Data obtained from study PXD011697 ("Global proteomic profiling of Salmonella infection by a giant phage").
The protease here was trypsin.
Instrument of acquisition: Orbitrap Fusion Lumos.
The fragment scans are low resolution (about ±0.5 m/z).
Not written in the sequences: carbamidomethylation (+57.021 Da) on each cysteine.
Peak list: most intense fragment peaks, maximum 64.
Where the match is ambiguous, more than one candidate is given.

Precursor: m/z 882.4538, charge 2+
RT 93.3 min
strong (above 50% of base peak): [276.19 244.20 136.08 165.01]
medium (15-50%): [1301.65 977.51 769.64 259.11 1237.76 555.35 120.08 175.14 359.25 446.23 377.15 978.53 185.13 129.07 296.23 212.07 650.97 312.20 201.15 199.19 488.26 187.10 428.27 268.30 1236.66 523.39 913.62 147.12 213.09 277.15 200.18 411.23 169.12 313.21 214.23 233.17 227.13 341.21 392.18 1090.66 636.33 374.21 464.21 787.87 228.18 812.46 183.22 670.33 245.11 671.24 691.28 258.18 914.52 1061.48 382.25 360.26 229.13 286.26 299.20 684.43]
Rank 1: M(ox)QTSPLLTQLM(ox)EALR, 99%
Mods: oxidation on M1 and oxidation on M11 | Molecular formula: C74H130N20O25S2 | Error: -1.5 ppm | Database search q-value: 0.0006 | Observed mass: 1762.893 Da | Residues whose order the peaks leave open: M1-Q2, P5-L6, T8-M11, A13-L14
Matched peaks:
276.19 → b(2)
977.51 → y(8)
259.11 → b(2)-NH3
120.08 → a(1)
175.14 → y(1)
359.25 → y(3)
446.23 → b(4)-H2O
377.15 → b(3)
978.53 → y(8)+i
650.97 → y(11)^2
488.26 → y(4)
341.21 → y(3)-H2O
1090.66 → y(9)
464.21 → b(4)
258.18 → b(2)-H2O